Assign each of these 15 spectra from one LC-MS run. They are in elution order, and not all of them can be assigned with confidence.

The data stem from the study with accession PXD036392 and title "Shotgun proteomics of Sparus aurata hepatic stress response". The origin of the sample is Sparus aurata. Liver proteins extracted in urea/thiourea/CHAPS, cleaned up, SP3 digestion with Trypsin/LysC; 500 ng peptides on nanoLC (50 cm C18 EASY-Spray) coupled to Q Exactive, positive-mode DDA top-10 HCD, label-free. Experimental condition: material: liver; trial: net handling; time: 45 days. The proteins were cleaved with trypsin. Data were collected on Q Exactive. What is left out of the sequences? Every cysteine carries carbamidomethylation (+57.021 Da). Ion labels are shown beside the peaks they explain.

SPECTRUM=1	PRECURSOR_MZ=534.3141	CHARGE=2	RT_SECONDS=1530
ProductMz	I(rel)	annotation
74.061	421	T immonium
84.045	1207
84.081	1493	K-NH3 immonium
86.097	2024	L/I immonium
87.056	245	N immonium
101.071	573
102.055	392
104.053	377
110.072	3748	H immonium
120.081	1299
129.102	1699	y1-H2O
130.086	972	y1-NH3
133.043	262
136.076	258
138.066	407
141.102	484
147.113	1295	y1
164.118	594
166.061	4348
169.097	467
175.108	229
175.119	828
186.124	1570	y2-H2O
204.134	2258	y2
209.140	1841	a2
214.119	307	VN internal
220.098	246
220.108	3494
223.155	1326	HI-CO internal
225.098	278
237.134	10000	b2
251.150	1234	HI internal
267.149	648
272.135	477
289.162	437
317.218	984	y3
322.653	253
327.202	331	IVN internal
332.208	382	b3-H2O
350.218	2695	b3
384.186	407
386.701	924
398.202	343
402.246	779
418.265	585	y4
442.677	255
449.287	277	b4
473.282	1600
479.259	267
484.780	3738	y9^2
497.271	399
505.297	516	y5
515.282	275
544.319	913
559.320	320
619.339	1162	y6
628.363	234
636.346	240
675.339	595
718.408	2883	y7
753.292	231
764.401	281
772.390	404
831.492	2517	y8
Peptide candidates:
1. VHIVNSTLGK (0.99)
Modified residues: none
Calculated mass: 1066.6135 Da
Precursor mass error: +0.1 ppm
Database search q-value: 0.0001
Protein: 2-amino-3-ketobutyrate coenzyme A ligase, mitochondrial (GCAT, A0A671YMF8)
Organism: Sparus aurata

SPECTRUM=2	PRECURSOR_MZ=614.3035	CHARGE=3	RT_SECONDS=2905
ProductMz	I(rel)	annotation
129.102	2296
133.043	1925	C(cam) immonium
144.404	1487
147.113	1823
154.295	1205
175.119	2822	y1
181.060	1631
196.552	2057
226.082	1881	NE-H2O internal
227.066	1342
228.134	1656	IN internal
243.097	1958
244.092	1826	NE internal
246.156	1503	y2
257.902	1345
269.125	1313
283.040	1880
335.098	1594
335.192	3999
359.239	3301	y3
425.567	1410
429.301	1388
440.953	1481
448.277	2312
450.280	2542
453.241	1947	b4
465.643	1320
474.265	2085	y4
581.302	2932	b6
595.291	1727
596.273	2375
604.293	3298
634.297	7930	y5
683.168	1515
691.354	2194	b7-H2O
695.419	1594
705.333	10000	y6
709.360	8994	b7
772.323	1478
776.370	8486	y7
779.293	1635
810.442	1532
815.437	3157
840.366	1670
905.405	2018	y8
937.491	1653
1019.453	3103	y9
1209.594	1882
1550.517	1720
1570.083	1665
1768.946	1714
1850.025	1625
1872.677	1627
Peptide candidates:
1. LTHTGAQINEAACDLAR (0.99)
Modified residues: only the fixed ones
Calculated mass: 1839.8897 Da
Precursor mass error: -0.6 ppm
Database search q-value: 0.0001
Protein: Betaine homocysteine methyltransferase 6 (BHMT6, A0A0A6YZ07)
Organism: Sparus aurata

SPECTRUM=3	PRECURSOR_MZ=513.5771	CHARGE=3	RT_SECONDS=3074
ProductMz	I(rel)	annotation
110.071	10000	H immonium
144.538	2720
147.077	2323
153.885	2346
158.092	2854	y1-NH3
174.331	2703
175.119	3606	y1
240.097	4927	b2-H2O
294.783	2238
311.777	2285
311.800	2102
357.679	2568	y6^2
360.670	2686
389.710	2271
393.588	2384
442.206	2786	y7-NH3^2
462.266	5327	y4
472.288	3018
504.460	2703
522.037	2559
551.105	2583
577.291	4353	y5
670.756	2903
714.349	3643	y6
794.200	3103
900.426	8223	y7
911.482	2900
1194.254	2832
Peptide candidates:
1. EQIMHWHDSLSR (0.90)
Modified residues: none
Calculated mass: 1537.7096 Da
Precursor mass error: -0.1 ppm
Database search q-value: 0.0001

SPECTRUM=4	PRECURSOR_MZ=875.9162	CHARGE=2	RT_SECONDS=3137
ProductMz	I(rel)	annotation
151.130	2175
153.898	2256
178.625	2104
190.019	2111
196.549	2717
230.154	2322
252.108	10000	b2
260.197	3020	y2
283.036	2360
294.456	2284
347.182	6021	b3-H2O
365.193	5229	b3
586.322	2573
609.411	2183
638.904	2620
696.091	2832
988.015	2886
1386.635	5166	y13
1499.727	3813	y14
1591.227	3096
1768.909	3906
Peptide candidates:
1. HNLPDADAQEAAEEIK (0.60)
2. none of these (0.40)

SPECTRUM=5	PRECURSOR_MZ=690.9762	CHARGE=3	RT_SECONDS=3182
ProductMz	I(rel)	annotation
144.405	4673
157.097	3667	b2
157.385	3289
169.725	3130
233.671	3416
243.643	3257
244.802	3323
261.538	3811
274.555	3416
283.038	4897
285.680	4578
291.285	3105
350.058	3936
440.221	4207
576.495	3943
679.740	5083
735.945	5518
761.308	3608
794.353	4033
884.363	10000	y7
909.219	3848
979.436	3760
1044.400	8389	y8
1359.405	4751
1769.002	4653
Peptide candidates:
1. GVELTGVYAHCGNTYNCR (0.60)
2. none of these (0.40)

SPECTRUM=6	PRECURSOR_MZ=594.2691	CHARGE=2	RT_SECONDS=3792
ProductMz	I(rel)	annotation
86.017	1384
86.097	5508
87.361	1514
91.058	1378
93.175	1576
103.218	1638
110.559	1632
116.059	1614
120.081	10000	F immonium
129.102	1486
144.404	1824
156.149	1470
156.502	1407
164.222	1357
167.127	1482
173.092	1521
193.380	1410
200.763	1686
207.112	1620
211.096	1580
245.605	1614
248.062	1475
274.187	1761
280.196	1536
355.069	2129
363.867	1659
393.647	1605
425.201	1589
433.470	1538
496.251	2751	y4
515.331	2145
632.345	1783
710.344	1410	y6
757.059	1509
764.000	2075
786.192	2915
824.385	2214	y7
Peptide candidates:
1. ESFNDVSSFR (0.90)
Modified residues: none
Calculated mass: 1186.5255 Da
Precursor mass error: -1.5 ppm
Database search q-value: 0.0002
Protein: EBNA1 binding protein 2 (EBNA1BP2, A0A671XT71)
Organism: Sparus aurata

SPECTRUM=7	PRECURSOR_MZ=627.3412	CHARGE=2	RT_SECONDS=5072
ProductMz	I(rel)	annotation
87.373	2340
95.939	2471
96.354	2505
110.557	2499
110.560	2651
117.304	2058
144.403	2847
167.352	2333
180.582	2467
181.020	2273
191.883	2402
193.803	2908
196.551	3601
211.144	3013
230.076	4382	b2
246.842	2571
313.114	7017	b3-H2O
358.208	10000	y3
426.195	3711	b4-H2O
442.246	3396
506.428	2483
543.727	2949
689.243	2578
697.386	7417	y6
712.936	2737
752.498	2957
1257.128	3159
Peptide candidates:
1. DNTLLPLEPNK (0.90)
Modified residues: none
Calculated mass: 1252.6663 Da
Precursor mass error: +1.2 ppm
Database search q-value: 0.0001

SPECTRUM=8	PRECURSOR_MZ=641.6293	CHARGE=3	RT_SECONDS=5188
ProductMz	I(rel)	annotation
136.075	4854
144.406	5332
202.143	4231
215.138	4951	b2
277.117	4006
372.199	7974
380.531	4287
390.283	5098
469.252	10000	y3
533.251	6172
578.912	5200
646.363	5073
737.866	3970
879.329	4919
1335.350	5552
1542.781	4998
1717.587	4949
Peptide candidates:
1. LTQGCMLCFGQSAFFR (0.60)
2. none of these (0.40)

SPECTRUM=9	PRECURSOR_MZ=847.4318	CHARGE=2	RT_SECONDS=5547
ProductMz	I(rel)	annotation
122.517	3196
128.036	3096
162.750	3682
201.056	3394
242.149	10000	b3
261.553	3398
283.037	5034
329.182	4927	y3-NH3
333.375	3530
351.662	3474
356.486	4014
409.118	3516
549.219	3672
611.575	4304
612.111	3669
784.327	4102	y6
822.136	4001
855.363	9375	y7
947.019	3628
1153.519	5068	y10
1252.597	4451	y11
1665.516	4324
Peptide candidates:
1. GALVTVGQLACYDQAK (0.90)
Modified residues: only the fixed ones
Calculated mass: 1692.8505 Da
Precursor mass error: -0.9 ppm
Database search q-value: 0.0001
Protein: Mitochondrial dicarboxylate carrier (SLC25A10, A0A671YT61)
Organism: Sparus aurata

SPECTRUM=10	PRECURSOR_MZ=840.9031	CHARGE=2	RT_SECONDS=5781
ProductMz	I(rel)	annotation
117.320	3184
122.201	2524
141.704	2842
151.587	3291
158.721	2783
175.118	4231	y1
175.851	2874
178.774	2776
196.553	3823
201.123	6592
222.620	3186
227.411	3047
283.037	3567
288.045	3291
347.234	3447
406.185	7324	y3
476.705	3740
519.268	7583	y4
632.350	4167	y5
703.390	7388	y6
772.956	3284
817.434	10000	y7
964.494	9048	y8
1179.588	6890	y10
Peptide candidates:
1. VGTDESQFNAILCAR (0.99)
Modified residues: only the fixed ones
Calculated mass: 1679.7937 Da
Precursor mass error: -1.2 ppm
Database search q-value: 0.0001
Protein: Annexin (LOC115571266, A0A671XDR7)
Organism: Sparus aurata

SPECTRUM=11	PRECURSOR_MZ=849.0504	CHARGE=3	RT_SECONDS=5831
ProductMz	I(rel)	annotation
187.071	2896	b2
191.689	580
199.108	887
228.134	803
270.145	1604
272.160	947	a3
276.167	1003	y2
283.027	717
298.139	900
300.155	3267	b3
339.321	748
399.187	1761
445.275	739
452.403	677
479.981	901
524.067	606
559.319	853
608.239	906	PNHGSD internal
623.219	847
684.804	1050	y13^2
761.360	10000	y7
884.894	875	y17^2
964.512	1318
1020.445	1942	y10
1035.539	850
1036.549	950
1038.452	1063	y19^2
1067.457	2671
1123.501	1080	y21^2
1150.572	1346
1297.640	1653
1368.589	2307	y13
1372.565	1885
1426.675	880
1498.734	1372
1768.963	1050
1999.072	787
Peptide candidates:
1. GEILGCFGLTEPNHGSDPAGMETR (0.90)
Modified residues: only the fixed ones
Calculated mass: 2544.1373 Da
Precursor mass error: -3.1 ppm
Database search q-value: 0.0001
Protein: Glutaryl-CoA dehydrogenase, mitochondrial (GCDH, A0A671Y435)
Organism: Sparus aurata

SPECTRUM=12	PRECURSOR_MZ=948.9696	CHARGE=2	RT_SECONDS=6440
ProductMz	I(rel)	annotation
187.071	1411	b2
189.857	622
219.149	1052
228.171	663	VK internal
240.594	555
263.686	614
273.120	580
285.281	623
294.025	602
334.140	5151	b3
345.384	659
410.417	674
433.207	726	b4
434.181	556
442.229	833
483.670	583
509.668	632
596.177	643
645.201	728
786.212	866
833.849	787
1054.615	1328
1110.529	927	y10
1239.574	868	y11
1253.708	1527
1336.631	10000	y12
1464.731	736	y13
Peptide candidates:
1. GEFVKPEAFMPFSTGPR (0.90)
Modified residues: none
Calculated mass: 1895.9240 Da
Precursor mass error: +0.3 ppm
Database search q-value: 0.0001

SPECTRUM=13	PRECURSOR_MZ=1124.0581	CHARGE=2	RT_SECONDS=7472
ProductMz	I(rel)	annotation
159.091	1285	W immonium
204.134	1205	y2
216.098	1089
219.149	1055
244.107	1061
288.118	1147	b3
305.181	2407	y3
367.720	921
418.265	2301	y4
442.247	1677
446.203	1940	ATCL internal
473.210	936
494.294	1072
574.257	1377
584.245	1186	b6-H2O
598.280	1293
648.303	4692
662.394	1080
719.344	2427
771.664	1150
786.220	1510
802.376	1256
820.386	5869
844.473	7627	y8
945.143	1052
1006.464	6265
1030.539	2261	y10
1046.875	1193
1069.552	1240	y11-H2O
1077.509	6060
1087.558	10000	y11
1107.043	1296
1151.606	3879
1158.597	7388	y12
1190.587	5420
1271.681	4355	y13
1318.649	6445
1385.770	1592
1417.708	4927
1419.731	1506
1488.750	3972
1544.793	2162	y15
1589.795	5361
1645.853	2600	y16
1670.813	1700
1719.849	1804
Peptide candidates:
1. TEGWGATCLLAGGEPTVELTGK (0.90)
Modified residues: only the fixed ones
Calculated mass: 2246.0889 Da
Precursor mass error: +5.7 ppm
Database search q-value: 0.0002
Protein: Glycerate kinase (GLYCTK, A0A671W8V3)
Organism: Sparus aurata

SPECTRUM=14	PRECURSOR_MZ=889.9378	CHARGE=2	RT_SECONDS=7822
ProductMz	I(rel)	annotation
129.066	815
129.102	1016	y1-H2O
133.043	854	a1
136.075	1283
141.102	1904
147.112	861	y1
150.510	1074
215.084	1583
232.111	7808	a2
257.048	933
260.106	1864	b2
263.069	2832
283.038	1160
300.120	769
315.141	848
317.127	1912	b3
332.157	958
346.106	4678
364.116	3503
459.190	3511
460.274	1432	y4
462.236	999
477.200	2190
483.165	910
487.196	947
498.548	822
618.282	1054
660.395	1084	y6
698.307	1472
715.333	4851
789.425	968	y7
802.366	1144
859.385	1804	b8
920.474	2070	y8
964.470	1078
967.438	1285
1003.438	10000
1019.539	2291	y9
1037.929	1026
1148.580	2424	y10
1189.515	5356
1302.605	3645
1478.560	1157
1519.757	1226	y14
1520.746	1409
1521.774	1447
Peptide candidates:
1. CVGNSLEVMESLEALK (0.99)
Modified residues: only the fixed ones
Calculated mass: 1777.8590 Da
Precursor mass error: +1.1 ppm
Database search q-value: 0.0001
Protein: Thymidine phosphorylase (TYMP, A0A671W9R7)
Organism: Sparus aurata
Apparently also in the isolation window: DM(+15.99)TLLWGSGSPPCWR [z=2] - b2 263.069, b3 364.116, b4 477.200, y4 618.282, y5 715.333, y6 802.366, y9 1003.438, y10 1189.515, y11 1302.605

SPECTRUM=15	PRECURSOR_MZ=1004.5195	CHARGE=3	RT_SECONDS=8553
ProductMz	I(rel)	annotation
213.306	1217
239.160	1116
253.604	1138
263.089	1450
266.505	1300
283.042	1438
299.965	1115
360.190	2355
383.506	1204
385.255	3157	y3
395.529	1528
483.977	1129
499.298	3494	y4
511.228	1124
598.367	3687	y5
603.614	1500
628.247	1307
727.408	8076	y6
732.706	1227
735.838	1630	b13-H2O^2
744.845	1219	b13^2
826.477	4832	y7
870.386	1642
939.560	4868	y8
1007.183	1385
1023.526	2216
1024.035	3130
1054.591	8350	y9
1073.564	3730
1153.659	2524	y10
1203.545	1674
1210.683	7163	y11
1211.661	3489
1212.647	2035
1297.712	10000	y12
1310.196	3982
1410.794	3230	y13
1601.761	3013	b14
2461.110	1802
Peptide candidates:
1. EGVYITEHLCQTGLLSGVDLVEVNPLR (0.90)
Modified residues: only the fixed ones
Calculated mass: 3010.5434 Da
Precursor mass error: -2.2 ppm
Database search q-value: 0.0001
Protein: Arginase (ARG1, A0A671WQ21)
Organism: Sparus aurata